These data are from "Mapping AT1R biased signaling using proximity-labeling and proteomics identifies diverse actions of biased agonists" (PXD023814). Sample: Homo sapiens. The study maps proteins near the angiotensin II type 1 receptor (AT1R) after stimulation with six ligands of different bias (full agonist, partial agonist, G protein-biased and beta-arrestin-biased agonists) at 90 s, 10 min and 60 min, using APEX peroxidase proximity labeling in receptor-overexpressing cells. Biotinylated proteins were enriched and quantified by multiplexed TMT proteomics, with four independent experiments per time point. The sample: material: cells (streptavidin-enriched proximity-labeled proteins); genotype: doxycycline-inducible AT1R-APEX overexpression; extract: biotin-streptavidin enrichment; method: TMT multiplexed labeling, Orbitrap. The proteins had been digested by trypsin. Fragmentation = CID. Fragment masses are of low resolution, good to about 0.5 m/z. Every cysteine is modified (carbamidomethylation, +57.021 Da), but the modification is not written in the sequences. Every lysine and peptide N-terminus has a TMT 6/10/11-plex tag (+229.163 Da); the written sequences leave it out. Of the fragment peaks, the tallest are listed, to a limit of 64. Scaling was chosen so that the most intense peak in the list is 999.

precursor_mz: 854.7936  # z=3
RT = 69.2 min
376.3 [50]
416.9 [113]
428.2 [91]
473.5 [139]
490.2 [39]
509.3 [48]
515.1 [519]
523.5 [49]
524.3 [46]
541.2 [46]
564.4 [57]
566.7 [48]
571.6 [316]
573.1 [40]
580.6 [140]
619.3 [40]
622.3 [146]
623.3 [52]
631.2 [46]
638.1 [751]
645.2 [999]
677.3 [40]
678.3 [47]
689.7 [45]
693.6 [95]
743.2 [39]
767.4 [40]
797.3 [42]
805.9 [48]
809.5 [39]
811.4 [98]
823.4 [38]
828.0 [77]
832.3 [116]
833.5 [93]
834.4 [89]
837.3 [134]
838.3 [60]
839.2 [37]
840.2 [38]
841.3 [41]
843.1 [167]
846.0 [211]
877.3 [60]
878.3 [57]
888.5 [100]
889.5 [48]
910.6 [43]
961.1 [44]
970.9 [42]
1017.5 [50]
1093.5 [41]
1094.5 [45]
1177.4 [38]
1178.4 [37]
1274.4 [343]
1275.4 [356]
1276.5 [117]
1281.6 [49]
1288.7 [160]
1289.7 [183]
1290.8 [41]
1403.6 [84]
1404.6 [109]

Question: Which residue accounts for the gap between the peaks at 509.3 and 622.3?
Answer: Taking the difference yields 113.0, in agreement with leucine or isoleucine (L/I), residue mass 113.1.

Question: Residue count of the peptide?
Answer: Peptide length = 22 residues.

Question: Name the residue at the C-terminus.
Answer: Arginine, symbol R.

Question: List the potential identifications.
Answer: AAHLPLLTIEPPSDSSVDLSDR [0.99]

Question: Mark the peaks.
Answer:
b10++	645.2
y12++	638.1
y12+	1274.4
b14++	843.1
b10+	1288.7
b4+	622.3
b7++	473.5
b6+	832.3
b6++	416.9
y13+	1403.6
b4+ isotope	623.3
b3+	509.3
b19++	1093.5
y15++	809.5
y4+	490.2
y11+	1177.4

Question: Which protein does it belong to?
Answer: IQ motif and SEC7 domain-containing protein 2 (IQSEC2, Q5JU85), residues 588 to 609.

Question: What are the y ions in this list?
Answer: y4, y11, y12, y13 and y15.

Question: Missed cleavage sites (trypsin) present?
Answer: Zero.

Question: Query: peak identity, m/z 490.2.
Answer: m/z 490.2 is due to y4+, that is, the last 4 residues (LSDR), charge 1+.